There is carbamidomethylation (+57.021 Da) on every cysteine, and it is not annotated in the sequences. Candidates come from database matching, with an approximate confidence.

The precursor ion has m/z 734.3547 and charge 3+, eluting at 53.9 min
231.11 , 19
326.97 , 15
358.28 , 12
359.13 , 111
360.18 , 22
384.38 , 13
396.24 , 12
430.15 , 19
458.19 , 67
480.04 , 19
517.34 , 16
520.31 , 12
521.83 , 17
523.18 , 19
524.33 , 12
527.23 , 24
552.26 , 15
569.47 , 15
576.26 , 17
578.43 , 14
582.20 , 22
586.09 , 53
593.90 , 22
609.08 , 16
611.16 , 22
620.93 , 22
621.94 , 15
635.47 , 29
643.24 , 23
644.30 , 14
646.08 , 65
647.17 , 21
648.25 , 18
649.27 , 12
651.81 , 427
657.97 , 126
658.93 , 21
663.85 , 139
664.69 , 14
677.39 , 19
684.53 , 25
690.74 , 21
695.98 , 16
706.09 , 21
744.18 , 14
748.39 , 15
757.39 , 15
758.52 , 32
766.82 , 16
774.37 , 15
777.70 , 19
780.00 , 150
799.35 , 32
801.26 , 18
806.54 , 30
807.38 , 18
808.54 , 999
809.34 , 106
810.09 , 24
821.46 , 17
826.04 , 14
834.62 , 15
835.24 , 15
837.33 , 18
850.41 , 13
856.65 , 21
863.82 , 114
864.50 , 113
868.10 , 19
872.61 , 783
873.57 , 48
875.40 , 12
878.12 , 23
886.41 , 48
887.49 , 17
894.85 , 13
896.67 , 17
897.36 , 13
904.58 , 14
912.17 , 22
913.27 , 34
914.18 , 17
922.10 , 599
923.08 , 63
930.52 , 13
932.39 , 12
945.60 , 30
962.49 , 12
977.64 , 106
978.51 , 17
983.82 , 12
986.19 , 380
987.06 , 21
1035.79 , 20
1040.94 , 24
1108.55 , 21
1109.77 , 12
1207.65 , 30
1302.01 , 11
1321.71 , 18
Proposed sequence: MVQVQGMTGNIQFDTYGRR - 0.99
Modifications: none
Chemical formula: C93H149N29O29S2
Cleavages seen: 7 of 18
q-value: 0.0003
Observed mass: 2200.042 Da
Stretches of unproven order: M7-T8, G9-R19
Ions assigned:
359.13	b3
360.18	b3 isotope
458.19	b4
586.09	b5
643.24	b6
651.81	y17-H2O³⁺
657.97	y17³⁺
663.85	y11²⁺
690.74	y18³⁺
780.00	y13²⁺
799.35	y14-H2O²⁺
808.54	y14²⁺
863.82	y15-NH3²⁺ or y15-H2O²⁺
872.61	y15²⁺
922.10	y16²⁺
986.19	y17²⁺
1035.79	y18²⁺

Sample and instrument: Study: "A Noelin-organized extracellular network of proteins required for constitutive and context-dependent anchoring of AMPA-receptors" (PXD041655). Organisms in this study: Mus musculus and Rattus norvegicus. Sample details: method: Orbitrap Elite, nanoLC-MS/MS, CID top-10, positive; genotype: wild type; treatment: affinity purification with anti-GluA1-4 antibody mix. Digestion was done with trypsin. Peptides were fragmented with CID. Fragment tolerance: 0.5 m/z.